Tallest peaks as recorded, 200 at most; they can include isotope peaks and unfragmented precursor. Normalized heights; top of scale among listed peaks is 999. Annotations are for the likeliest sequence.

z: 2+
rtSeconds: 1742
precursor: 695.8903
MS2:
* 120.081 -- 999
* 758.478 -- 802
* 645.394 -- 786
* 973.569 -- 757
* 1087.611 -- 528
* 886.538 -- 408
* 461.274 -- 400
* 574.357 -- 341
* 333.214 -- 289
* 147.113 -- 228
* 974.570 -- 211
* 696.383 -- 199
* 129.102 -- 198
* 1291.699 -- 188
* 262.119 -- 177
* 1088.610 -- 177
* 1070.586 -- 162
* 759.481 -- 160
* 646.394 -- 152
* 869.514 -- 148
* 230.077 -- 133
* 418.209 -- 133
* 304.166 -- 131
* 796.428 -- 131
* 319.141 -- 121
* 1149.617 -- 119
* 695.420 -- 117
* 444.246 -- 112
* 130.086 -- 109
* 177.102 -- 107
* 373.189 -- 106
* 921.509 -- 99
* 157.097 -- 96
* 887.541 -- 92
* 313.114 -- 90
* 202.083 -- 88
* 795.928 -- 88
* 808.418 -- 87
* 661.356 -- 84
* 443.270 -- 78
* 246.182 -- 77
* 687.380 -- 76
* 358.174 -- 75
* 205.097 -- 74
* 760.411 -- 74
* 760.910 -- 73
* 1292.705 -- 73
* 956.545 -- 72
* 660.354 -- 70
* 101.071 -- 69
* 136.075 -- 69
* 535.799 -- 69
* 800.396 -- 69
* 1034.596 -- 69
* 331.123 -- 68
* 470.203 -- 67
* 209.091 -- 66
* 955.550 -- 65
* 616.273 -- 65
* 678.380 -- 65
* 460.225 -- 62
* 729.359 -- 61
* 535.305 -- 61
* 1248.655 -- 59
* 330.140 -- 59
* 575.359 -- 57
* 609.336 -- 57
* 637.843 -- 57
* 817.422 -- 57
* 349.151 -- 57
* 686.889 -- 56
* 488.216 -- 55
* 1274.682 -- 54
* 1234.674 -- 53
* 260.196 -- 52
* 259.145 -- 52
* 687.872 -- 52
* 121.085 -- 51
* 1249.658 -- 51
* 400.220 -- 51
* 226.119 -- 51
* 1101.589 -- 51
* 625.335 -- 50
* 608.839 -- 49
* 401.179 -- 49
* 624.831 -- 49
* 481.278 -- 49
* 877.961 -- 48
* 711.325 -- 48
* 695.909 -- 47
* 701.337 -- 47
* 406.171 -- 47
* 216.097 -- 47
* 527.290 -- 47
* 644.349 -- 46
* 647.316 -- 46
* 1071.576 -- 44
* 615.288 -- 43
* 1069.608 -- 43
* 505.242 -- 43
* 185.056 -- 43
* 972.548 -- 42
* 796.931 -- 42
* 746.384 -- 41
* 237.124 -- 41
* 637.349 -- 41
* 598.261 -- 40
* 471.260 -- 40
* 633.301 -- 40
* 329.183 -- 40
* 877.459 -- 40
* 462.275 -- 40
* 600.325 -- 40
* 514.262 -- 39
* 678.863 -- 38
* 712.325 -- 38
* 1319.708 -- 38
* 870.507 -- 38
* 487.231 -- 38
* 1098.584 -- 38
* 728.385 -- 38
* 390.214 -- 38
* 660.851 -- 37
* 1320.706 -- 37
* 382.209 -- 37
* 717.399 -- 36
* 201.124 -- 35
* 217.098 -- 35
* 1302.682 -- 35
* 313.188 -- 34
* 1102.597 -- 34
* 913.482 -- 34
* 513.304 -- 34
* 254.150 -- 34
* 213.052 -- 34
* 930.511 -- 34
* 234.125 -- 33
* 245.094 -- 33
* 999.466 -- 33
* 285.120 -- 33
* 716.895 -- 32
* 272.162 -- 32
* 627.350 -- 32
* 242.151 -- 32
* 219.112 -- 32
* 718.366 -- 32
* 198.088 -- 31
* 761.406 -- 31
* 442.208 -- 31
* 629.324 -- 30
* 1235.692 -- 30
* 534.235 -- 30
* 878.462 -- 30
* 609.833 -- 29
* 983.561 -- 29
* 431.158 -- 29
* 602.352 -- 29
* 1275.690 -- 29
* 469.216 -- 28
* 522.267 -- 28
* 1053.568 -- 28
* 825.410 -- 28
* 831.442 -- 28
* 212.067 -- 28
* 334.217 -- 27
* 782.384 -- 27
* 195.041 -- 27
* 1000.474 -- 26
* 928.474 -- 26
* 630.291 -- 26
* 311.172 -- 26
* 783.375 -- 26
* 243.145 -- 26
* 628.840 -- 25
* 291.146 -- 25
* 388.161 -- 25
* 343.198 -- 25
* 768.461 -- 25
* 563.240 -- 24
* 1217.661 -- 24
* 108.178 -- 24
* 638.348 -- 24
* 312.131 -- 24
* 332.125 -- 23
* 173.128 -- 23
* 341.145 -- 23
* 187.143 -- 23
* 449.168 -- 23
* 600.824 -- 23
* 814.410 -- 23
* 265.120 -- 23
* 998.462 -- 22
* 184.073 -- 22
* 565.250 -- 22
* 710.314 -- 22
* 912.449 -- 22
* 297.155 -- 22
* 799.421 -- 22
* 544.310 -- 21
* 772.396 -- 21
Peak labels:
y1 +K	147.11
y2 +V	246.18
y3 +S	333.21
y4 +Q	461.27
y5 +I	574.36
y6 +A	645.39
y7 +L	758.48
y8 +Q	886.54
y9 +S	973.57
y10 +N	1087.61
y10++	544.31
y11 +F	1234.67
y12 +G	1291.70
b2 +VG	157.10
b3 +F	304.17
b4 +N	418.21
b5 +S	505.24
b6 +Q	633.30
b7 +L	746.38
b8 +A	817.42
b9 +I	930.51
y1-NH3	130.09
y4-NH3	444.25
y8-NH3	869.51
y9-H2O	955.55
y9-NH3	956.55
y10-H2O	1069.61
y10-NH3	1070.59
y10-H2O++	535.31
y10-NH3++	535.80
y11-NH3	1217.66
y11-H2O++	608.84
y11-NH3++	609.34
y12-NH3	1274.68
y12-H2O++	637.35
y12-NH3++	637.84
b4-NH3	401.18
b5-H2O	487.23
b5-NH3	488.22
b6-H2O	615.29
b6-NH3	616.27
b7-NH3	729.36
b8-NH3	800.40
b9-NH3	913.48
a2	129.10
a4	390.21
parent-H2O++	686.89
parent-NH3++	687.38
GF-CO internal	177.10
NS-H2O internal	184.07
SQ-H2O internal	198.09
NS internal	202.08
GF internal	205.10
SQ internal	216.10
FN-CO internal	234.13
QL internal	242.15
FN internal	262.12
SQL-H2O internal	311.17
NSQ-H2O internal	312.13
QLA internal	313.19
GFN internal	319.14
SQL internal	329.18
NSQ internal	330.14
FNS internal	349.15
SQLA internal	400.22
GFNS internal	406.17
imm Q	101.07
imm F	120.08
imm F M+1	121.09
y3 M+1	334.22
y4 M+1	462.28
y5 M+1	575.36
y11-NH3++ M+1	609.83
y12-NH3++ M+1	638.35
y6 M+1	646.39
y7 M+1	759.48
y8 M+1	887.54
y9 M+1	974.57
y10 M+1	1088.61
y12-NH3 M+1	1275.69
y12 M+1	1292.71
Top hit: VGFNSQLAIQSVK 99%
PTMs: none; Formula: C62H103N17O19; Monoisotopic mass: 1389.7616 Da; Matched intensity: 66%; Source protein: TonB-dependent receptor plug (Celly_2352, F0RGW7); Protein positions: 236-248; Observed mass: 1389.766 Da

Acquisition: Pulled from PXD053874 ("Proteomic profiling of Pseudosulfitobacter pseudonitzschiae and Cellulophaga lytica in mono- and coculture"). The study covers Cellulophaga lytica and Pseudosulfitobacter pseudonitzschiae. The sample: material: cells from agar colonies; medium: RMAR agar (1.2% agar). The digesting enzyme was trypsin. Spectra were acquired by HCD fragmentation; the instrument was Orbitrap Exploris 480.